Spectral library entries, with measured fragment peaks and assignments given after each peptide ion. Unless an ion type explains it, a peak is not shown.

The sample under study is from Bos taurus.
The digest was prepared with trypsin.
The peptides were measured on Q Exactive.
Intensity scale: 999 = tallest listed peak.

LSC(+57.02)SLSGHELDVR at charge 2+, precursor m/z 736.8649
133.044	140	imm(C(cam))
173.129	41	a2
175.120	152	y1
201.124	64	b2
274.189	999	y2
343.145	58	b3-H2O
389.217	53	y3
430.176	56	b4-H2O
631.343	50	y5
825.425	205	y7
912.456	462	y8
1025.542	83	y9
1112.576	180	y10
1199.540	192	b11
Probability: 99%

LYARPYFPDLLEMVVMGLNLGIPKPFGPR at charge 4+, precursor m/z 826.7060
104.054	51	imm(M)
136.077	63	imm(Y)
203.122	81	internal MV-CO
213.090	132	internal PD
226.154	43	internal PK
231.118	78	internal MV
249.161	63	a2
285.158	89	internal GLN
288.140	41	internal VMG
326.173	96	internal PDL
330.187	38	internal MVV
360.161	45	internal EMV
398.239	37	internal GLNL
439.255	36	internal PDLL
504.296	38	b4
562.285	100	b9²⁺
573.317	166	y5
598.354	56	y11²⁺
618.827	226	b10²⁺
654.896	59	y12²⁺
675.370	131	b11²⁺
683.403	351	y13²⁺
739.891	243	b12²⁺
748.925	308	y14²⁺
764.413	45	b6
798.463	999	y7
805.412	73	b13²⁺
847.995	179	y16²⁺
913.521	111	y17²⁺
914.019	145	y17²⁺ 13C
968.573	231	y9
978.039	100	y18²⁺
978.541	140	y18²⁺ 13C
1081.658	62	y10
1123.563	249	b9
1195.701	85	y11
1236.648	198	b10
1349.730	57	b11
1478.776	73	b12
Probability: 99%

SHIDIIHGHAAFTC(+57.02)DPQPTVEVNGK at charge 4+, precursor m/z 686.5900
101.072	83	imm(Q)
110.072	147	imm(H)
120.082	55	imm(F)
129.103	83	y1-H2O
133.044	116	imm(C(cam))
147.113	57	y1
171.114	48	internal PT-CO
173.129	57	internal TV-CO
181.098	55	internal PT-H2O
198.125	78	internal PQ-CO
199.109	57	internal PT
201.124	73	internal TV
225.099	378	b2
226.120	472	internal PQ
276.066	76	internal C(+57.02)D
318.178	97	y3
338.183	149	b3
341.147	62	internal DPQ
377.114	70	internal TC(+57.02)D
417.247	83	y4
422.234	259	y8²⁺
427.221	79	internal PTVE
453.211	89	b4
546.291	112	y5
559.260	65	b15³⁺
566.295	123	b5
576.801	100	b11²⁺
645.359	92	y6
650.336	81	b12²⁺
691.855	75	b13-H2O²⁺
700.859	66	b13²⁺
746.406	119	y7
816.439	53	b7
825.449	80	y8-H2O
829.384	46	b15-H2O²⁺
838.388	519	b15²⁺
843.460	999	y8
950.940	76	b17²⁺
1010.521	54	b9
1068.573	46	y10
1152.596	56	b11
Probability: 99%

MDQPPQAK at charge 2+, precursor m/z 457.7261
101.072	275	imm(Q)
104.054	386	imm(M)
129.103	82	y1-H2O
130.087	39	y1-NH3
147.113	47	y1
218.151	70	y2
219.081	123	a2
226.120	59	internal QP
244.094	94	internal DQ
247.076	174	b2
297.157	27	internal PQA
323.172	73	internal QPP
329.183	38	y3-NH3
346.209	28	y3
347.139	16	a3
358.109	26	b3-NH3
375.135	105	b3
394.210	66	internal PPQA
443.263	276	y4
540.316	999	y5
651.348	198	y6-NH3
668.375	66	y6
766.375	33	y7-NH3
783.402	189	y7
Probability: 99%

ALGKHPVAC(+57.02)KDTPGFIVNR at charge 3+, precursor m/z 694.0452
110.072	181	imm(H)
120.082	36	imm(F)
155.082	47	internal PG
157.134	292	a2
175.120	329	y1
185.129	111	b2
186.125	524	internal GK
197.129	45	internal PV
217.083	57	internal DT
235.120	38	internal HP
289.163	48	y2
370.247	73	b4
388.231	45	y3
401.734	129	y7²⁺
452.257	35	y8²⁺
489.295	485	b5-H2O
501.316	131	y4
507.307	56	b5
580.307	118	b11-H2O²⁺
589.312	121	b11²⁺
630.832	43	b12-H2O²⁺
631.332	59	b12-H2O²⁺ 13C
639.836	194	b12²⁺
648.385	131	y5
705.407	223	y6
774.464	47	b8
787.413	378	y14²⁺
802.459	999	y7
847.437	60	y15-NH3²⁺
855.947	52	y15²⁺
903.508	236	y8
948.501	46	y17²⁺
1018.535	295	y9
1278.663	53	b12
Probability: 99%

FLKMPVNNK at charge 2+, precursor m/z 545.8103
120.082	517	imm(F)
129.103	999	y1-H2O
130.087	103	y1-NH3
147.113	237	y1
233.166	426	a2
261.161	58	b2
311.172	38	internal PVN
375.200	94	y3
389.255	46	b3
415.733	86	b7²⁺
425.215	33	internal PVNN
502.286	44	b4-H2O
520.297	151	b4
554.296	65	y5-NH3
571.322	492	y5
685.334	35	y6-NH3
702.363	315	y6
830.458	235	b7
Probability: 99%